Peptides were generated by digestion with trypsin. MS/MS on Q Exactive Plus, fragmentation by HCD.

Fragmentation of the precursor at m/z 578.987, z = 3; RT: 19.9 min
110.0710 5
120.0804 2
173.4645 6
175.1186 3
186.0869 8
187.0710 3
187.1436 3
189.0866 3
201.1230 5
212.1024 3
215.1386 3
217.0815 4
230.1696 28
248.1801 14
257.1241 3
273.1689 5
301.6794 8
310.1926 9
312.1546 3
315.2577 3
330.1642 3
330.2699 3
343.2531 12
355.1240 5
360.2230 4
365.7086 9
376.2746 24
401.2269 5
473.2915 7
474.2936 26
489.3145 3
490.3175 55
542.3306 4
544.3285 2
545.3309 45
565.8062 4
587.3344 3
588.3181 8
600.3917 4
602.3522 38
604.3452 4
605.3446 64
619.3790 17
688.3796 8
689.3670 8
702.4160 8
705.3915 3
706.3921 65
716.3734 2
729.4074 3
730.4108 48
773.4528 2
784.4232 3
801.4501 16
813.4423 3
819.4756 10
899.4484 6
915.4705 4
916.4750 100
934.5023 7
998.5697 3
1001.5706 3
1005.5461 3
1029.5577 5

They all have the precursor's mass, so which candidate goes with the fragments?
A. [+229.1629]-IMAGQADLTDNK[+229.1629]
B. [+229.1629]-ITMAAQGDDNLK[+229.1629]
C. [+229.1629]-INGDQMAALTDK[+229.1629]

Candidate A, [+229.1629]-IMAGQADLTDNK[+229.1629].

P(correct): 0.99
Fragment assignments: 186.0869 int GQ, 187.0710 int AD, 187.1436 int LT-CO, 189.0866 int TD-CO, 215.1386 int LT, 217.0815 int TD, 230.1696 whole tag, 257.1241 int AGQ, 312.1546 int DLT-H2O, 315.2577 a1, 330.1642 int DLT, 343.2531 b1, 376.2746 y1, 473.2915 y2-NH3, 474.2936 b2, 490.3175 y2, 545.3309 b3, 587.3344 y3-H2O, 588.3181 y3-NH3, 602.3522 b4, 605.3446 y3, 688.3796 y4-H2O, 689.3670 y4-NH3, 702.4160 a5, 706.3921 y4, 730.4108 b5, 773.4528 a6, 784.4232 b6-NH3, 801.4501 b6, 819.4756 y5, 899.4484 b7-NH3, 916.4750 b7, 934.5023 y6, 1005.5461 y7, 1029.5577 b8